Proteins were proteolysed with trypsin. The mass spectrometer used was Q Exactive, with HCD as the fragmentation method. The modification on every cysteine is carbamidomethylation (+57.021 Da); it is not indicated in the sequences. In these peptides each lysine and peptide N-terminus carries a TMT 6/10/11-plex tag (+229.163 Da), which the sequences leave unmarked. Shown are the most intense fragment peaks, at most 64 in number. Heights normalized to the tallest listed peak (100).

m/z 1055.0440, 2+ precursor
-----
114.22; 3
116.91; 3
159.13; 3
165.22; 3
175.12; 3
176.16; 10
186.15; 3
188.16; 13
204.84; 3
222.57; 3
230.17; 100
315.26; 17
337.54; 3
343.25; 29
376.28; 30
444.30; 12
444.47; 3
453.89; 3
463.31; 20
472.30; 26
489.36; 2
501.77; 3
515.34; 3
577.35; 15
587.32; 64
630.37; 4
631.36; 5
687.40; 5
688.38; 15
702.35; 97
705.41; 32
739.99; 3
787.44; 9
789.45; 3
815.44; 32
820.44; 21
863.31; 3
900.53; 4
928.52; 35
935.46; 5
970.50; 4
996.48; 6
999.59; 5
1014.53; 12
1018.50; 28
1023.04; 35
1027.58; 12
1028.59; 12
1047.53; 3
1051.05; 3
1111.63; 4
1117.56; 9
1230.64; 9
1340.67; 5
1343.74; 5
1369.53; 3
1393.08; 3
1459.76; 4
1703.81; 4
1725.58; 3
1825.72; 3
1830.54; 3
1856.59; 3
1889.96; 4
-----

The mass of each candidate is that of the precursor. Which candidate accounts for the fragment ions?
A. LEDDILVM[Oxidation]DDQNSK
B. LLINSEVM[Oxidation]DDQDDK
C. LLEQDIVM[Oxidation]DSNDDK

Best fit: A
Matched b and y ions by option: 13 for A, 2 for B and 2 for C.

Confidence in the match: 99%
Assigned peaks:
m/z 230.17: whole tag
m/z 315.26: a1
m/z 343.25: b1
m/z 376.28: y1
m/z 444.30: a2
m/z 463.31: y2
m/z 472.30: b2
m/z 577.35: y3
m/z 587.32: b3
m/z 687.40: y4-H2O
m/z 688.38: y4-NH3
m/z 702.35: b4
m/z 705.41: y4
m/z 787.44: a5
m/z 815.44: b5
m/z 820.44: y5
m/z 900.53: a6
m/z 928.52: b6
m/z 935.46: y6
m/z 999.59: a7
m/z 1018.50: y7-CH4SO
m/z 1023.04: p-CH4SO(2+)
m/z 1027.58: b7
m/z 1028.59: b7 iso1
m/z 1117.56: y8-CH4SO
m/z 1343.74: y10-CH4SO